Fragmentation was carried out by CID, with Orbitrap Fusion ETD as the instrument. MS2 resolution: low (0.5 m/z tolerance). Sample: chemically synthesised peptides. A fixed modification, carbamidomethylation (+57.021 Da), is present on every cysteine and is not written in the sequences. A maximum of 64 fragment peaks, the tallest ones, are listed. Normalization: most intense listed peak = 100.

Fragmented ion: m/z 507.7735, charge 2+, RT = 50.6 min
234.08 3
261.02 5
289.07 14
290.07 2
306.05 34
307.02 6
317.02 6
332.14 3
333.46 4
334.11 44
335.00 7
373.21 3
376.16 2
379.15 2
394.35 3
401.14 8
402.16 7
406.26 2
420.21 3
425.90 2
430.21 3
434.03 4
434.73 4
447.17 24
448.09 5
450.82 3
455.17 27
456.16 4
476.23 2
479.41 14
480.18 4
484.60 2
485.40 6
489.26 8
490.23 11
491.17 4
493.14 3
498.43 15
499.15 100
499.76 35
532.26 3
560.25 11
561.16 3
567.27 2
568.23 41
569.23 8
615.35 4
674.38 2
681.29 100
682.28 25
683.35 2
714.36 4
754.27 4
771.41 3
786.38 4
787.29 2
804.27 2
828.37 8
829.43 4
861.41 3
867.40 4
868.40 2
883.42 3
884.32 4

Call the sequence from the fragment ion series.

A neutral mass of 1013.532 Da follows from the precursor at m/z 507.7735 with charge 2+.

Start at 19.018 (water plus a proton) and follow the y series from the C-terminus:
y2 261.02: +242.00 = a gap that could be E + L/I, or K/Q + N
y4 455.17: +194.15 = a gap that could be G + H, or P + P
y5 568.23: +113.06 = L/I
y6 681.29: +113.06 = L/I
y7 828.37: +147.08 = F
From: last y ion; to: whole peptide (MH+); difference: 186.17 = W

Stepping through the b ions from the N-terminus, beginning from a proton (1.007):
b2 334.11: +333.10 = a gap that could be F + W, or M(+15.99) + W
b3 447.17: +113.06 = L/I
b4 560.25: +113.08 = L/I
b6 754.27: +194.02 = a gap that could be G + H, or P + P
b7 867.40: +113.13 = L/I
Remainder from the last b ion to MH+ minus water: 129.13 = E

Putting the steps together: WFLL[194.02]LE. This is not a full sequence. Each L may be isoleucine.

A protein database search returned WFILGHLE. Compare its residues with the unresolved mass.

- GH: calculated 194.080, observed 194.02
Total: 1013.533 Da calculated, 1013.532 Da from the precursor.

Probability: 99%
Annotated peaks:
y_2: 261.02
a_2: 306.05
b_2: 334.11
b_3: 447.17
b_3 isotope: 448.09
y_4: 455.17
y_4 isotope: 456.16
p-H2O++: 499.15
a_4: 532.26
b_4: 560.25
b_4 isotope: 561.16
y_5: 568.23
y_5 isotope: 569.23
y_6: 681.29
y_6 isotope: 682.28
b_6: 754.27
y_7: 828.37
y_7 isotope: 829.43
b_7: 867.40
b_7 isotope: 868.40